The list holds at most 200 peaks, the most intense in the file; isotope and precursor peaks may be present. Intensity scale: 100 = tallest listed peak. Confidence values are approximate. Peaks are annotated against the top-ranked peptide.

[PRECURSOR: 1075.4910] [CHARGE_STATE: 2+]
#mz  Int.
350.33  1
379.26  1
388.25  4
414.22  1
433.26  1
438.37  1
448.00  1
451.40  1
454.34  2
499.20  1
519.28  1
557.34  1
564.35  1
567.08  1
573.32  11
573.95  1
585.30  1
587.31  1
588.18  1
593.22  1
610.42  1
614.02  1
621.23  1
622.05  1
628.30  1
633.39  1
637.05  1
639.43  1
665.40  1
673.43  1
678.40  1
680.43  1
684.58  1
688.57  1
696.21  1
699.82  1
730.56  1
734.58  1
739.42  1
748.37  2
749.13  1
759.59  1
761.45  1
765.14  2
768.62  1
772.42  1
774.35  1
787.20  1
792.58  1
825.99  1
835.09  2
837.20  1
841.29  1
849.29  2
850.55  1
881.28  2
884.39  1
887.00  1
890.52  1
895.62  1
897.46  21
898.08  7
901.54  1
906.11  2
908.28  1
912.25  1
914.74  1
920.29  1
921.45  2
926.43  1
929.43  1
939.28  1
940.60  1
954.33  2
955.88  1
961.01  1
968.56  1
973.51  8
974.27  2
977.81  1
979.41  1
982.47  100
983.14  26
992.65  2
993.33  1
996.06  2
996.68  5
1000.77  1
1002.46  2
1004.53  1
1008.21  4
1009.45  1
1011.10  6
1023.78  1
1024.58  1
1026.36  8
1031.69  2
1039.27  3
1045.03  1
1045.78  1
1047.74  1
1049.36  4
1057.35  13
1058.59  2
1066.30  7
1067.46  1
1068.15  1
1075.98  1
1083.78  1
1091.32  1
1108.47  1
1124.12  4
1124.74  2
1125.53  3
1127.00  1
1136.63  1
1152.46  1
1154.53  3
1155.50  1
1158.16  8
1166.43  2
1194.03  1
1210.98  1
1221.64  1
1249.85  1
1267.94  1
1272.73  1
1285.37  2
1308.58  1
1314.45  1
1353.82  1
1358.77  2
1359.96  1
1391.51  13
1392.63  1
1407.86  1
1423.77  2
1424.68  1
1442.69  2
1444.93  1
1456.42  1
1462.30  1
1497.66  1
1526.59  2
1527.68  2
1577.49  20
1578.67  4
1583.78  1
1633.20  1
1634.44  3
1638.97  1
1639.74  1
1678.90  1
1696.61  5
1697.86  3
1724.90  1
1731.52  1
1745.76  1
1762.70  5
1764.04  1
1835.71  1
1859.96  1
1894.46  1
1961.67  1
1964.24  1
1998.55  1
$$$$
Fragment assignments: -
Best candidate: none found

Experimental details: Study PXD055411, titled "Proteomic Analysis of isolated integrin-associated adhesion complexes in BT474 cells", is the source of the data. The specimen is from Homo sapiens. Experimental condition: strain: BT474; material: isolated integrin-associated adhesion complexes. Instrument: LTQ FT. Fragment masses are of low resolution, good to about 0.5 m/z.